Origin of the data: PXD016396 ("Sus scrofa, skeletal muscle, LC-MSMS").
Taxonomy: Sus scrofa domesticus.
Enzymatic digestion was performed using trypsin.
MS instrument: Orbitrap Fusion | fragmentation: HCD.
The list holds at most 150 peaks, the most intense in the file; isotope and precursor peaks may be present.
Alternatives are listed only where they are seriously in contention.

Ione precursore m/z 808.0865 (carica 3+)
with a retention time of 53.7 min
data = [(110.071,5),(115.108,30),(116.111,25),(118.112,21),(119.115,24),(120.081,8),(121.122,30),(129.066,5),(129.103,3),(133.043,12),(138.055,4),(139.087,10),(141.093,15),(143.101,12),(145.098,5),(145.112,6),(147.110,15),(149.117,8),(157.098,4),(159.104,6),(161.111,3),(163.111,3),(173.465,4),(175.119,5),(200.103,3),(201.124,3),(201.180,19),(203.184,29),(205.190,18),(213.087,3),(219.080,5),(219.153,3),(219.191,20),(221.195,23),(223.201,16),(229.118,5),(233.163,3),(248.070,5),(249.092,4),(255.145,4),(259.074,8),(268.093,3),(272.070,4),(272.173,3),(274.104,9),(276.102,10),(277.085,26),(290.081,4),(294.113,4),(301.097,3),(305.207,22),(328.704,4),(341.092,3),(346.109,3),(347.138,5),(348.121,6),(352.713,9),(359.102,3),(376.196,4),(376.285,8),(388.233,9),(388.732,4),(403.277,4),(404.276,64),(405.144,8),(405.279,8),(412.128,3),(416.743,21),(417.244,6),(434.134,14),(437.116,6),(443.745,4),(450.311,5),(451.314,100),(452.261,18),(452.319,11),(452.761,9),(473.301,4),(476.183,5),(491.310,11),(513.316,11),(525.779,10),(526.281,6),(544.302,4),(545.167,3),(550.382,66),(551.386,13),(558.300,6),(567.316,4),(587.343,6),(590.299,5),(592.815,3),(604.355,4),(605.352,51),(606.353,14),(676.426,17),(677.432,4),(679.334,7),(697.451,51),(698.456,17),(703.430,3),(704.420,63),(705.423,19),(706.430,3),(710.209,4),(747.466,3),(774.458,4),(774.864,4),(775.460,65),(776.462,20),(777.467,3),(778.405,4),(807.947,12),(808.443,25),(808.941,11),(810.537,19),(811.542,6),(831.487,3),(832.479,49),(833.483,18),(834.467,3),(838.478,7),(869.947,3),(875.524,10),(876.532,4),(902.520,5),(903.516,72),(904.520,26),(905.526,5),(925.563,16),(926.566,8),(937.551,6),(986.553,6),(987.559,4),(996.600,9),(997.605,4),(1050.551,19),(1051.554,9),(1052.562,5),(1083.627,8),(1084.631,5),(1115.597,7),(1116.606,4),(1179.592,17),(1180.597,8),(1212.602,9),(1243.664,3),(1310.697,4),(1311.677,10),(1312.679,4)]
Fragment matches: y1 at 451.31; y2 at 550.38; y3 at 697.45; y4 at 810.54; y5 at 925.56; y6 at 996.60; y7 at 1083.63; y8 at 1243.66; b1 at 404.28; b2 at 491.31; b3 at 605.35; b4 at 704.42; b5 at 775.46; b6 at 832.48; b7 at 903.52; b8 at 1050.55; b9 at 1179.59; b2-H2O at 473.30; b3-H2O at 587.34; b8-CH4SO at 986.55; b9-CH4SO at 1115.60; a1 at 376.29; a4 at 676.43; a5 at 747.47; a7 at 875.52; AG internal at 129.07; AGA internal at 200.10; DL-CO internal at 201.12; AM[+15.9949] internal at 219.08; DL internal at 229.12; C[+57.0215]S internal at 248.07; M[+15.9949]E-H2O internal at 259.07; EC[+57.0215]-H2O internal at 272.07; SAD internal at 274.10; GAM[+15.9949] internal at 276.10; M[+15.9949]E internal at 277.09; EC[+57.0215] internal at 290.08; AGAM[+15.9949] internal at 347.14; AM[+15.9949]E internal at 348.12; GAM[+15.9949]E internal at 405.14; C[+57.0215]SAD internal at 434.13; M[+15.9949]EC[+57.0215] internal at 437.12; imm C(cam) at 133.04; reporter at 115.11; reporter at 116.11; reporter at 118.11; reporter at 119.12; reporter at 121.12; b1 iso1 at 405.28; y1 iso1 at 452.32; y2 iso1 at 551.39; b3 iso1 at 606.35; a4 iso1 at 677.43; y3 iso1 at 698.46; b4 iso1 at 705.42; b4 iso2 at 706.43; b5 iso1 at 776.46; b5 iso2 at 777.47; y4 iso1 at 811.54; b6 iso1 at 833.48; a7 iso1 at 876.53; b7 iso1 at 904.52; b7 iso2 at 905.53; y5 iso1 at 926.57; b8-CH4SO iso1 at 987.56; y6 iso1 at 997.61; b8 iso1 at 1051.55; y7 iso1 at 1084.63; b9-CH4SO iso1 at 1116.61; b9 iso1 at 1180.60
Rank 1: [+304.2054]-VSNVAGAM[+15.9949]EC[+57.0215]SADLFVK[+304.2054]
Reliability: 0.99
Other candidates: none close
Modified residues: an iTRAQ 8-plex tag on the N-terminus, oxidation on M8, carbamidomethylation on C10 and an iTRAQ 8-plex tag on K17 | Formula: C90[13C]14H172N26[15N]2O33S2 | Precursor error: -4.8 ppm | Intensity explained: 67% | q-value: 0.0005
Looks chimeric with: [+304.2054]-VC[+57.0215]DVPLDQLPR (2+), giving y1 at 175.12; y4 at 513.32; b3 at 679.33; b4 at 778.41; y7 at 838.48; y9 at 1052.56; y10 at 1212.60